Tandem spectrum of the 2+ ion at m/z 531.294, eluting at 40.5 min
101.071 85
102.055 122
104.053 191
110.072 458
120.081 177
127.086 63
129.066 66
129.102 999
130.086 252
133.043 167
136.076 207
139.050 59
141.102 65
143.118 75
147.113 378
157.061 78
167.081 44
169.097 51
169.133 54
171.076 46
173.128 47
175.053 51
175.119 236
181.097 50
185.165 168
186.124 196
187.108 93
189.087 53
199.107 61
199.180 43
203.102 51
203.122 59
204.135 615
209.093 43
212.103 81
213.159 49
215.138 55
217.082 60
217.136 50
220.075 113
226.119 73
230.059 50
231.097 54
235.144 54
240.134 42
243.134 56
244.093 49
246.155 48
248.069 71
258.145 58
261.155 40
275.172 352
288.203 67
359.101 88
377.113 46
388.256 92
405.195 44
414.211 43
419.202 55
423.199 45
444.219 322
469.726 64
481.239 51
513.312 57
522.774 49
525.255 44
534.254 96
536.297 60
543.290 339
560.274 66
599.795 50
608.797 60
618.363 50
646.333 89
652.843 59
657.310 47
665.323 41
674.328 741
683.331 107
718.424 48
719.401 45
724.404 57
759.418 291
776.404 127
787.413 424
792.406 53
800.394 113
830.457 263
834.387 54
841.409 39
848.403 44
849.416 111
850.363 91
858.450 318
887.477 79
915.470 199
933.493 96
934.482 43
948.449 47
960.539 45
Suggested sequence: RATDVMLAGK
Probability: 99%
Alternative assignments: none found
PTMs: none
Calculated mass: 1060.5699 Da
Bond coverage: 6 of 9
Measured neutral mass: 1060.573 Da
Peak assignments: 147.113 -> y1 | 204.135 -> y2 | 275.172 -> y3 | 388.256 -> y4 | 618.363 -> y6 | 444.219 -> b4 | 543.290 -> b5 | 674.328 -> b6 | 787.413 -> b7 | 858.450 -> b8 | 915.470 -> b9 | 129.102 -> y1-H2O | 130.086 -> y1-NH3 | 186.124 -> y2-H2O | 187.108 -> y2-NH3 | 258.145 -> y3-NH3 | 657.310 -> b6-NH3 | 646.333 -> a6 | 759.418 -> a7 | 830.457 -> a8 | 887.477 -> a9 | 522.774 -> p-NH3^2+ | 104.053 -> imm. M

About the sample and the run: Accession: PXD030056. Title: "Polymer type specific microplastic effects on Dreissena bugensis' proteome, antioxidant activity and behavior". Biological source: Dreissena rostriformis bugensis. Sample conditions: material: digestive gland. Digestion protease: trypsin. Data acquired on Q Exactive HF-X.